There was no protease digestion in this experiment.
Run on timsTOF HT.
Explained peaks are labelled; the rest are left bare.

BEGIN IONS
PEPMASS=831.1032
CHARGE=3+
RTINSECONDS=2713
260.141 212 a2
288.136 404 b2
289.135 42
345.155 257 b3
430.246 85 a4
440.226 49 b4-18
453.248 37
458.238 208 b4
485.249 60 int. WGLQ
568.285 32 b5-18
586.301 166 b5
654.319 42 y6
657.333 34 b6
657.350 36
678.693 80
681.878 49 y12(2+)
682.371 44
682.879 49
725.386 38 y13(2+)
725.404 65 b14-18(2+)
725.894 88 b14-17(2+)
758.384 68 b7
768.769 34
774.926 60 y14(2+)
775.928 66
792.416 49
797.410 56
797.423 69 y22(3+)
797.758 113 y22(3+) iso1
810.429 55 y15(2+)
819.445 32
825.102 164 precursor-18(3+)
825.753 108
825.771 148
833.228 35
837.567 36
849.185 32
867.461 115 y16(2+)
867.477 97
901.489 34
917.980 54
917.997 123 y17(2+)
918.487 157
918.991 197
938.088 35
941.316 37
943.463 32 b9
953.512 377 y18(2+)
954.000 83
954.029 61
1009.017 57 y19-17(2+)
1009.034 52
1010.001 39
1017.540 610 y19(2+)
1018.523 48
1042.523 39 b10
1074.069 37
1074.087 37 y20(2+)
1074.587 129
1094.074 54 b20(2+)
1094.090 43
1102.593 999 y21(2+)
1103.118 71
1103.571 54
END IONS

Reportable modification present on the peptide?
Negative.

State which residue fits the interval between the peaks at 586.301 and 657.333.
The residue matching the gap of 71.032 is alanine (A), residue mass 71.037.

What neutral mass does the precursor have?
2490.288 Da. Working: subtract the proton mass 1.00728 from the m/z, then multiply by 3.

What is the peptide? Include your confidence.
1. TWGLQATNAVSPLKEQIMAFASK | very high, 99%